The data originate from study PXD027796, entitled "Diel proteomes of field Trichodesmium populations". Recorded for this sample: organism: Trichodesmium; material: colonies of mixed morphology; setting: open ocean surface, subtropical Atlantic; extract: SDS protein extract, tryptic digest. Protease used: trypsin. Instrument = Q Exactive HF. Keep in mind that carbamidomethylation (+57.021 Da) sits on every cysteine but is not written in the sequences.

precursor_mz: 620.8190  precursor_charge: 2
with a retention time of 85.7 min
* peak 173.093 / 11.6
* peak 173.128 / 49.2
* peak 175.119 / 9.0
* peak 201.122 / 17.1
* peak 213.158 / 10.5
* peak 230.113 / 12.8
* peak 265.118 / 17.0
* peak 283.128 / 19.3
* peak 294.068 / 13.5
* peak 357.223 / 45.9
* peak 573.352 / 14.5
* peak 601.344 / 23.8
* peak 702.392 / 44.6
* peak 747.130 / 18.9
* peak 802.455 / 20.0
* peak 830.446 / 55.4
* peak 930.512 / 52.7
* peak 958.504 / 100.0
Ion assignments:
| m/z | ion |
|---|---|
| 283.128 | y2 |
| 201.122 | b2 |
| 357.223 | b3 |
| 601.344 | b5 |
| 702.392 | b6 |
| 830.446 | b7 |
| 958.504 | b8 |
| 265.118 | y2-H2O |
| 173.128 | a2 |
| 573.352 | a5 |
| 802.455 | a7 |
| 930.512 | a8 |
| 230.113 | int TQ |
Sequence: TVRPFTQQYT - 0.99
Molecular formula: C56H85N15O17 | Intensity explained: 88% | Observed mass: 1239.623 Da | Termini: one end was not made by the enzyme | Stretches of unproven order: T1-V2, P4-F5, Y9-T10